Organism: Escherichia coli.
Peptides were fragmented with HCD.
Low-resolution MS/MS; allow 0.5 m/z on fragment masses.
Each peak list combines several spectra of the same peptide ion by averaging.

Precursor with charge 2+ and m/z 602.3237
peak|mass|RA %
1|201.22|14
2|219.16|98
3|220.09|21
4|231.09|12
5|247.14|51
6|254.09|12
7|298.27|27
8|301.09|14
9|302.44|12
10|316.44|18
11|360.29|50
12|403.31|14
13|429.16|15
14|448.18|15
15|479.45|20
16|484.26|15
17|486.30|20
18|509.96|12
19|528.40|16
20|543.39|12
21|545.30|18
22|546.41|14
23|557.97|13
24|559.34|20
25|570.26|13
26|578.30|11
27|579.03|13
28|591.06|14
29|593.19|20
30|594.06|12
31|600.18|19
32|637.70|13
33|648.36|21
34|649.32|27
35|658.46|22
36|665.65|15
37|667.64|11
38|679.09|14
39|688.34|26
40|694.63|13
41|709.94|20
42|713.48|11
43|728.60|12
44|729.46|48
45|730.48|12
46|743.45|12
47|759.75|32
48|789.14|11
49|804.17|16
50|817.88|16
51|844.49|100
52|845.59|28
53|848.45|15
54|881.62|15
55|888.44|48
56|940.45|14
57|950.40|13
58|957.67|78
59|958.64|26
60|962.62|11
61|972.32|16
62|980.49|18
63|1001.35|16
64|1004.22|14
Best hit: M(ox)VINALNAN(deam)VK
Confidence: moderate, 65%
Competing matches: M(ox)VIN(deam)ALNANVK (very low, 25%); M(ox)VINALN(deam)ANVK (very low, 10%)
Localization is not certain.
Peak labels for the leading candidate:
219.16,a2
247.14,b2
360.29,b3
479.45,y9²⁺
528.40,b5-NH3 or y5-H2O
545.30,b5
658.46,b6
713.48,y7-NH3
844.49,y8
845.59,y8 isotope
940.45,b9-H2O or y9-NH3
957.67,y9